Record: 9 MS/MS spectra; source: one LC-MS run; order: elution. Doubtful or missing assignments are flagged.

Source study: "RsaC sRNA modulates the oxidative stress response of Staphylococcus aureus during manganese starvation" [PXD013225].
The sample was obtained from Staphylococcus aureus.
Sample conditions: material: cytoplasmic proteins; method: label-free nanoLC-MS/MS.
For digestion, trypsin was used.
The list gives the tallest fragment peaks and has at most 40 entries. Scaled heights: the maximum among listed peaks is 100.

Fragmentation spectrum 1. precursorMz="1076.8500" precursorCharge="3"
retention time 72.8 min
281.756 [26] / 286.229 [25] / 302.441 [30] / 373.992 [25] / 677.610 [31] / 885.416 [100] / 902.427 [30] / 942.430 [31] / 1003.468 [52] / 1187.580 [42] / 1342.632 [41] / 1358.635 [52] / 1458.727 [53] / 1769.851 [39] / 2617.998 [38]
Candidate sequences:
1. TSTNAAAQKETLNQPGEQGNAITSHQMQSGK at M+1, 60%
Fragment ions: 885.416 y17++, 902.427 y8, 1003.468 y9, 1187.580 y11, 1358.635 y13, 1458.727 b14, 1769.851 y17

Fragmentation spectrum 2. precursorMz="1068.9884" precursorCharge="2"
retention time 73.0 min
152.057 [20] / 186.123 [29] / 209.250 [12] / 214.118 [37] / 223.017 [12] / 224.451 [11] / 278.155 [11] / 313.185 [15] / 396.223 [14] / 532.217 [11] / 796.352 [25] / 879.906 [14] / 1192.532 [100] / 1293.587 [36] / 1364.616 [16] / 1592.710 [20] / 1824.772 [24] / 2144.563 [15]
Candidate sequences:
1. NVVTMNNATPNNASQESSKM, 90%
Modified residues: none
Monoisotopic mass: 2135.9576 Da
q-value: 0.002
Protein: Cell division protein SepF (sepF, Q9ZHA2)
Cleavage: one end was not made by the enzyme
Order not shown by the fragments: N1-V2, T4-M5, P10-A13, S14-S18, K19-M20
Fragment ions: 186.123 a2, 214.118 b2, 278.155 y2, 313.185 b3, 396.223 b4-H2O, 796.352 y7, 1192.532 y11, 1293.587 y12, 1364.616 y13, 1592.710 y15, 1824.772 y17

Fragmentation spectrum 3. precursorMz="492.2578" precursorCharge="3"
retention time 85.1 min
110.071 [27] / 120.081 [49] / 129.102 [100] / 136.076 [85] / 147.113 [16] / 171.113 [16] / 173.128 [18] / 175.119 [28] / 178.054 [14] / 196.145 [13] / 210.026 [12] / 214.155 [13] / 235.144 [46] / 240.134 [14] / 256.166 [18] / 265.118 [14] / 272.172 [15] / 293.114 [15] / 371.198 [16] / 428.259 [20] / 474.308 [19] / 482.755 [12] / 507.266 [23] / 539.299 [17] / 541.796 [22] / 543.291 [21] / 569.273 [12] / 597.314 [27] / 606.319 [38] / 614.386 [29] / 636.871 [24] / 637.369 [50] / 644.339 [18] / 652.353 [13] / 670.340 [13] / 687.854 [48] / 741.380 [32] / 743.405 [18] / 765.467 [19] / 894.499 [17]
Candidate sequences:
1. VYESTEKYSVLR at M+1, 99%
Modified residues: none
Monoisotopic mass: 1472.7511 Da
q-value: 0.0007
Protein: GTPase Der (der, P64059)
Order not shown by the fragments: S4-T5, S9-L11
Fragment ions: 136.076 Y immonium, 175.119 y1, 235.144 a2, 474.308 y4, 541.796 y9++, 597.314 y10-H2O++, 606.319 y10++, 637.369 y5, 687.854 y11++, 765.467 y6, 894.499 y7

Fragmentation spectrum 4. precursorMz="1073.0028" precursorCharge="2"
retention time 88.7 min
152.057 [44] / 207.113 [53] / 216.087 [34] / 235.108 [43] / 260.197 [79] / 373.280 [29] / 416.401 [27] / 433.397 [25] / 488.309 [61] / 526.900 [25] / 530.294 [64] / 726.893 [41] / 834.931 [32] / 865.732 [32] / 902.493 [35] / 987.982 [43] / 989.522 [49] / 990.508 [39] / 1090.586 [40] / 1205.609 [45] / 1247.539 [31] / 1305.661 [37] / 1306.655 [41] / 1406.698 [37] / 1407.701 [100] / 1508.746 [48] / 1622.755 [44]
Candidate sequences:
1. SFSSNNTTTN[Deamidated]TSSNNVDILK, 98%
Modified residues: deamidation on N10
Monoisotopic mass: 2143.9869 Da
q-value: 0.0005
Protein: Cell cycle protein GpsB (gpsB, Q99U42)
Order not shown by the fragments: S1-F2, S3-N6, S13-V16, L19-K20
Fragment ions: 207.113 a2, 235.108 b2, 260.197 y2, 373.280 y3, 488.309 y4, 902.493 y8, 989.522 y9, 1090.586 y10, 1205.609 y11, 1306.655 y12, 1407.701 y13, 1508.746 y14

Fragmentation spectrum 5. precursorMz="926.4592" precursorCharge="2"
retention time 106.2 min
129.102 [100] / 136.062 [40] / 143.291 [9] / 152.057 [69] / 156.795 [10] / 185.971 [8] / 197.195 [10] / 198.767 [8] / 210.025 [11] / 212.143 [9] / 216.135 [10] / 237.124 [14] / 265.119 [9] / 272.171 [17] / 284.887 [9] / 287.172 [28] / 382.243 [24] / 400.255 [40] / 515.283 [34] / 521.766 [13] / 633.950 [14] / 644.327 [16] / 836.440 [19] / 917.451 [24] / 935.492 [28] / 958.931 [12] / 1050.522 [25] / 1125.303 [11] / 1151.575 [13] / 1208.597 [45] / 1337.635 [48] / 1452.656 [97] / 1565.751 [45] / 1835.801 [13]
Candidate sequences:
1. ASKIDEGTDVNFGELTR, 99%
Modified residues: none
Monoisotopic mass: 1850.9010 Da
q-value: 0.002
Protein: Probable malate:quinone oxidoreductase 2 (mqo2, P65424)
Cleavage: one end was not made by the enzyme
Order not shown by the fragments: A1-K3, N11-R17
Fragment ions: 216.135 int SK, 287.172 b3, 382.243 b4-H2O, 400.255 b4, 515.283 b5, 644.327 b6, 836.440 y7, 917.451 parent-H2O++, 935.492 y8, 1050.522 y9, 1151.575 y10, 1208.597 y11, 1337.635 y12, 1452.656 y13, 1565.751 y14

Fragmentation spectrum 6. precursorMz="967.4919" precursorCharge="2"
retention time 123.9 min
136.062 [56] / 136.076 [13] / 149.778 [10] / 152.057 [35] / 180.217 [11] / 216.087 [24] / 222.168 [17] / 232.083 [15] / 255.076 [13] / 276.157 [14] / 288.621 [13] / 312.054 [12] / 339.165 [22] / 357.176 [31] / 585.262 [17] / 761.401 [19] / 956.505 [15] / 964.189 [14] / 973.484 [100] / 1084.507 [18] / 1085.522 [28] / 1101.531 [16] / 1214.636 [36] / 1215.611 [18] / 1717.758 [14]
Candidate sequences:
1. ELNYTVLQPDGSIDIEK, 90%
Modified residues: none
Monoisotopic mass: 1932.9680 Da
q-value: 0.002
Protein: Probable malate:quinone oxidoreductase 2 (mqo2, P65424)
Cleavage: one end was not made by the enzyme
Order not shown by the fragments: E1-N3, Y4-V6, P9-D10, G11-I15, E16-K17
Fragment ions: 136.076 Y immonium, 276.157 y2, 339.165 b3-H2O, 357.176 b3, 761.401 y7, 973.484 y9, 1084.507 y10-NH3, 1101.531 y10, 1214.636 y11

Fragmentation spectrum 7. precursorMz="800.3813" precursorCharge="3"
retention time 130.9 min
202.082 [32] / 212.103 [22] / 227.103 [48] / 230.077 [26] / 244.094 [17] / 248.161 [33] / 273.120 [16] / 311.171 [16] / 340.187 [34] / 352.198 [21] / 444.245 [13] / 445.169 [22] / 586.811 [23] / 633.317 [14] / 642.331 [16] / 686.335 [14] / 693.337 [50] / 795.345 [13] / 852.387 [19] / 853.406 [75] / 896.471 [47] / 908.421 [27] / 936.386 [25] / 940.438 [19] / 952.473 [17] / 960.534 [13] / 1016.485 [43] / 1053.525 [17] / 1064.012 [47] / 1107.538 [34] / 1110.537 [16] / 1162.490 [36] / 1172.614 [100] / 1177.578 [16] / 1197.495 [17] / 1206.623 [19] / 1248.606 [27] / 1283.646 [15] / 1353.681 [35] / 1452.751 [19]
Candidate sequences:
1. NSNEYPEIVFVGNHLSSTYTK, 90%
Modified residues: none
Monoisotopic mass: 2398.1441 Da
Order not shown by the fragments: N1-S2, N3-E4, P6-I8, G12-L15, S16-Y19, T20-K21
Fragment ions: 202.082 b2, 248.161 y2, 340.187 int PEI, 445.169 b4, 686.335 y6, 896.471 y16++, 1107.538 y10, 1206.623 y11, 1353.681 y12, 1452.751 y13

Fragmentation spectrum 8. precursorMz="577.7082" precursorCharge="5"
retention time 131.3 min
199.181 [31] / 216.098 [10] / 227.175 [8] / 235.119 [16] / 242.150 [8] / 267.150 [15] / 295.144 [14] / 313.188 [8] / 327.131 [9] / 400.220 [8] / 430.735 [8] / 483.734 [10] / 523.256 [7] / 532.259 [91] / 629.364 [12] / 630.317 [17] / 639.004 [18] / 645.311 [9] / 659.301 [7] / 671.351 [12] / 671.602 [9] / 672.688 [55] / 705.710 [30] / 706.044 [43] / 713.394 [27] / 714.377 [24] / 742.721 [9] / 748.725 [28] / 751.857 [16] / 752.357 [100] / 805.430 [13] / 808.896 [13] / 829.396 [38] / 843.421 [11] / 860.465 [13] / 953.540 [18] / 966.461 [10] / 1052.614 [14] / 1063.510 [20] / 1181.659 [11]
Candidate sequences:
1. ALQSAGLEVTAIRDVTPVPHN[Deamidated]GC[Carbamidomethyl]RPPK, 98%
Modified residues: deamidation on N21 and carbamidomethylation on C23
Monoisotopic mass: 2883.5025 Da
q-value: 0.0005
Protein: Small ribosomal subunit protein uS11 (rpsK, P66356)
Order not shown by the fragments: A1-Q3, G6-L7, A11-D14, V15-T16, P17-V18, G22-K27
Fragment ions: 216.098 int QS, 235.119 int PH, 242.150 int LQ, 313.188 b3, 400.220 b4, 483.734 y8++, 532.259 y9++, 630.317 y11++, 639.004 y17+++, 672.688 y18+++, 705.710 y19+++, 706.044 y19+++ 13C, 713.394 b14++, 714.377 y6, 748.725 y20+++, 805.430 y22+++, 829.396 y7, 966.461 y8, 1063.510 y9

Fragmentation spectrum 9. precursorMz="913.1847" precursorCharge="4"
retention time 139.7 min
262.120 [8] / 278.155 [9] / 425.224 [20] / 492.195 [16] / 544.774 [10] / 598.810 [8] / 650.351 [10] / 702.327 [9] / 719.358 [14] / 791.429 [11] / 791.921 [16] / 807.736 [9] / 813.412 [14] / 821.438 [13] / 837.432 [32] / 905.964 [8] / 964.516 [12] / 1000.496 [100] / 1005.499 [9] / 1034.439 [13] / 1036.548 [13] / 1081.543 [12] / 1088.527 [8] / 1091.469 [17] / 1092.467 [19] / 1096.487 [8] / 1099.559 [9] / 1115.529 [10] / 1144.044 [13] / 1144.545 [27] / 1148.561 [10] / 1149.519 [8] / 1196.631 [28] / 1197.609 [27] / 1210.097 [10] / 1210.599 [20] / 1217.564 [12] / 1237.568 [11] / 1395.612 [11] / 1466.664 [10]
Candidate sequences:
1. VIFNNMVNQNWGPYDRDSWNPVYGNQLFMK at M+3, 85%
Modified residues: none
Monoisotopic mass: 3645.6922 Da
Order not shown by the fragments: V1-M6, V7-W11, P13-N20, G24-L27, M29-K30
Fragment ions: 262.120 int FN, 278.155 y2, 425.224 y3, 598.810 y10++, 702.327 b6-NH3, 719.358 b6, 837.432 y7, 1000.496 y8, 1099.559 y9, 1115.529 y18++, 1144.044 y19++, 1144.545 y19++ 13C, 1196.631 y10